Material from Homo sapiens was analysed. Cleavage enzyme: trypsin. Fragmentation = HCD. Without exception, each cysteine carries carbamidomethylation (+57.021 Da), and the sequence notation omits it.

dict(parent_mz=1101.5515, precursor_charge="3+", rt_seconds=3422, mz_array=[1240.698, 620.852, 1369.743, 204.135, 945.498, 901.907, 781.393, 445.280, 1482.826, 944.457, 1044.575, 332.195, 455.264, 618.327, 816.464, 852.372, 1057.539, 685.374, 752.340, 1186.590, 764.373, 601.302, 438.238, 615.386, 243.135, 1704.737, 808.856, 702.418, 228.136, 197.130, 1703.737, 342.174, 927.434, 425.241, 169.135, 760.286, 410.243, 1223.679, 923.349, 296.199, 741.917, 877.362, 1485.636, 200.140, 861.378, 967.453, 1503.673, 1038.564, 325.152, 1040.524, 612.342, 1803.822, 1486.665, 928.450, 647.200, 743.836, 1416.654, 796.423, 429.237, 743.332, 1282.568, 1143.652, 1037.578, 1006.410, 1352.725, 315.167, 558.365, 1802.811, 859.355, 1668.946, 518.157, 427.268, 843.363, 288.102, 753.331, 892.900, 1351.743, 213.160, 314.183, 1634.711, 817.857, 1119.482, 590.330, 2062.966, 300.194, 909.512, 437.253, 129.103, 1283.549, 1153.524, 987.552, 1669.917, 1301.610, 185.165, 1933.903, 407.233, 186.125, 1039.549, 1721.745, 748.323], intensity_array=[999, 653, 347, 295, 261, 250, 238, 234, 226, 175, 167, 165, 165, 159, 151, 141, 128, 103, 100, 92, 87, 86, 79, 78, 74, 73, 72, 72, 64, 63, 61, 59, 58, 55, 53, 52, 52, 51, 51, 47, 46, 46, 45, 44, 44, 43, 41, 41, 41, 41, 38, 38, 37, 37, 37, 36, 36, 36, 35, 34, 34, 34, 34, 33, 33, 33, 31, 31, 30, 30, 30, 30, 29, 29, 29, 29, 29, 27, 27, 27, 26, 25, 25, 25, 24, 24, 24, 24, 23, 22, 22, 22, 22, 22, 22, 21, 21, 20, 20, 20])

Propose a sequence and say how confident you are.
QVNIYYYLEDDSMSVIEPVVENSGILQGK 99%

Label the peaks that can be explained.
129.10 y1-H2O | 169.14 internal PV-CO | 185.17 internal VI-CO | 186.13 y2-H2O | 197.13 internal PV | 200.14 a2 | 204.14 y2 | 213.16 internal VI | 228.14 b2 | 243.14 internal LE | 296.20 internal PVV | 300.19 internal SVI | 314.18 a3 | 315.17 y3-NH3 | 325.15 b3-NH3 | 332.20 y3 | 425.24 internal EPVV | 427.27 y4-H2O | 429.24 internal SVIE | 437.25 b4-H2O | 438.24 b4-NH3 | 445.28 y4 | 455.26 b4 | 558.37 y5 | 590.33 a5 | 601.30 b5-NH3 | 612.34 y12-NH3^2 | 615.39 y6 | 618.33 b5 | 620.85 y12^2 | 685.37 y13^2 | 702.42 y7 | 741.92 y14^2 | 764.37 b6-NH3 | 781.39 b6 | 816.46 y8 | 927.43 b7-NH3 | 944.46 b7 | 945.50 y9 | 1040.52 b8-NH3 | 1044.58 y10 | 1057.54 b8 | 1143.65 y11 | 1186.59 b9 | 1223.68 y12-NH3 | 1240.70 y12 | 1301.61 b10 | 1352.73 y13-NH3 | 1369.74 y13 | 1482.83 y14 | 1503.67 b12 | 1634.71 b13 | 1703.74 b14-H2O | 1704.74 b14-H2O 13C | 1721.75 b14 | 1802.81 b15-H2O | 1803.82 b15-H2O 13C | 1933.90 b16